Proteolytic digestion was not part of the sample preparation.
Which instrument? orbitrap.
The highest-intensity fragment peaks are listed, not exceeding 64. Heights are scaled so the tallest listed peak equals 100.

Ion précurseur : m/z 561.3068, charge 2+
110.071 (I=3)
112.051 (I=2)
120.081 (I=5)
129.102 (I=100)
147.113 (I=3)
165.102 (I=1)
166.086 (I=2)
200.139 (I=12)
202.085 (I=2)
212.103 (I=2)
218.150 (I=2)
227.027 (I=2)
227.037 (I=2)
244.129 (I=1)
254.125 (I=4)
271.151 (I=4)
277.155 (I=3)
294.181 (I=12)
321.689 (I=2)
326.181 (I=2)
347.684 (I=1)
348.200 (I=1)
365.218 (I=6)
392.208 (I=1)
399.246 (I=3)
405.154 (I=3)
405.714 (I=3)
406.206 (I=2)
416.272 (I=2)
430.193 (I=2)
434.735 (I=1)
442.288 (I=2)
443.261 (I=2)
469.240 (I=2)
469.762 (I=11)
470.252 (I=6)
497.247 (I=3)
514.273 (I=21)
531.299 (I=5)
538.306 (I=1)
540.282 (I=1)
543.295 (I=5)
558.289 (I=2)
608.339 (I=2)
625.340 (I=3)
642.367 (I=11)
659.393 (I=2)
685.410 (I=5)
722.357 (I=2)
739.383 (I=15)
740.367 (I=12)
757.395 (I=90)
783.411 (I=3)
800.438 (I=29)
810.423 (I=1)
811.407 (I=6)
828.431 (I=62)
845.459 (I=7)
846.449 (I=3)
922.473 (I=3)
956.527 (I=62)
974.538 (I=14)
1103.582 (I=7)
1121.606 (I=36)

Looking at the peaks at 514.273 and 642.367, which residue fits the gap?
The residue mass of lysine (K) is 128.095, which matches the gap of 128.094.

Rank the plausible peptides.
NRKDKDAKF
Confidence in the match: 0.99

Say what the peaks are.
{"immonium F": 120.081, "y(1)": 166.086, "AK internal": 200.139, "KD internal": 244.129, "b(2)-NH3": 254.125, "b(2)": 271.151, "y(2)-NH3": 277.155, "y(2)": 294.181, "b(5)++": 321.689, "y(3)": 365.218, "b(3)": 399.246, "b(7)-H2O++": 405.714, "b(7)-NH3++": 406.206, "DKDA internal": 430.193, "KDAK internal": 443.261, "b(8)-H2O++": 469.762, "b(8)-NH3++": 470.252, "b(4)-NH3": 497.247, "b(4)": 514.273, "y(5)": 608.339, "b(5)-NH3": 625.340, "b(5)": 642.367, "b(6)-H2O": 739.383, "b(6)-NH3": 740.367, "b(6)": 757.395, "a(7)": 800.438, "b(7)-H2O": 810.423, "b(7)-NH3": 811.407, "b(7)": 828.431, "b(8)": 956.527, "p": 1121.606}

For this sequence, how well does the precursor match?
m/z calculated: 561.3067. Resulting error: +0.1 ppm.